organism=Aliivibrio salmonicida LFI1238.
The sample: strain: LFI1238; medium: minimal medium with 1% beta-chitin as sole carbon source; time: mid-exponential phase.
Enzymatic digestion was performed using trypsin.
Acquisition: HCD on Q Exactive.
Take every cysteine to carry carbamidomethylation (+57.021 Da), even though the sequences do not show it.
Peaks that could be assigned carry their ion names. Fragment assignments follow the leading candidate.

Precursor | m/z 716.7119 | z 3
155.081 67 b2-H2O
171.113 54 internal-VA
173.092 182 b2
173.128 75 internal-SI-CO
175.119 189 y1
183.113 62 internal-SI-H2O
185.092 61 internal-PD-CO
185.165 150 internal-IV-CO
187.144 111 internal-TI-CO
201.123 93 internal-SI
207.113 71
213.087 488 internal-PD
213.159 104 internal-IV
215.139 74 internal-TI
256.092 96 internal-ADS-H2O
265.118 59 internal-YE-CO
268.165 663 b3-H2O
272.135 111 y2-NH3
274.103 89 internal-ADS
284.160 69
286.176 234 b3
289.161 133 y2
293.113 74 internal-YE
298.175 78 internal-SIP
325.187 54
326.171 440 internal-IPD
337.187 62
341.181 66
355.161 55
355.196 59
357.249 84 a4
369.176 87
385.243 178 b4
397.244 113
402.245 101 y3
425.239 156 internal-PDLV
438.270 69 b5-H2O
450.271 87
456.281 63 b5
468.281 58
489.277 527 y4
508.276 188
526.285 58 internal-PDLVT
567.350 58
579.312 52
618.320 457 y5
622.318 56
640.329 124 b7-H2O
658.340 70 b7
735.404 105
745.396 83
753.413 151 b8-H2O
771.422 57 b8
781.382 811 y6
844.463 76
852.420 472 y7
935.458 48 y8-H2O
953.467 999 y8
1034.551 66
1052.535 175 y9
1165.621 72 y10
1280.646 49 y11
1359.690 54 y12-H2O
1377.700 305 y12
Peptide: ATIVADSIPDLVTAYESLNR
Chance of being right: 0.99
Formula: C94H154N24O33
Calculated mass: 2147.1110 Da
Backbone bonds with an ion: 17 of 19
Protein match: Exported protein (VSAL_I0854, B6EHW2)
Taxon: Aliivibrio salmonicida
Neutral mass: 2147.114 Da
Order not fixed by the main ion series: A1-T2, D6-S7